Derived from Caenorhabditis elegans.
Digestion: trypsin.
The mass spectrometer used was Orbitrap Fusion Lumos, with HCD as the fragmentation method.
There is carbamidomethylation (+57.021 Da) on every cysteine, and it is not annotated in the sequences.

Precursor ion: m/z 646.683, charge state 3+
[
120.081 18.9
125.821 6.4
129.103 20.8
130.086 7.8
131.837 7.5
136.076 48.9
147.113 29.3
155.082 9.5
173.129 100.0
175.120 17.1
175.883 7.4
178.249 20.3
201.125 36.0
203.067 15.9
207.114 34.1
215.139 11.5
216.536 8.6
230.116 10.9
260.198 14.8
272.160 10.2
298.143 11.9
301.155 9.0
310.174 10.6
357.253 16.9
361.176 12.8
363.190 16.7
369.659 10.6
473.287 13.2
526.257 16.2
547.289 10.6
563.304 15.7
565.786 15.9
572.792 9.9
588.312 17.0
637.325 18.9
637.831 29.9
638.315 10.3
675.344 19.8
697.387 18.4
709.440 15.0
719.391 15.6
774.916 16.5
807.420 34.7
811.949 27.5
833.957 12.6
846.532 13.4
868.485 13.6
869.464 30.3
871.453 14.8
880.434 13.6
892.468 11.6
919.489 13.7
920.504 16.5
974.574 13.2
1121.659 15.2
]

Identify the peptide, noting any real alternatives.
{"SIATQTNTFQTM(ox)IKPIK": "99%"}

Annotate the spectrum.
* 120.081 = imm. F
* 129.103 = y1-H2O
* 130.086 = y1-NH3
* 147.113 = y1
* 173.129 = a2
* 201.125 = b2
* 260.198 = y2
* 272.160 = b3
* 301.155 = int. ATQ
* 357.253 = y3
* 719.391 = y12 2+
* 774.916 = y13-NH3 2+
* 833.957 = y14 2+
* 869.464 = y15 2+
* 974.574 = y8
* 1121.659 = y9

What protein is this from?
DUF19 domain-containing protein (C39E9.8, Q18541), residues 136 to 152.

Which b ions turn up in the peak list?
b2 and b3.

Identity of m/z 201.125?
The signal at m/z 201.125 corresponds to b2, namely the first 2 residues (SI), charge 1+.

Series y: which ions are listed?
y1, y2, y3, y8, y9, y12, y14 and y15.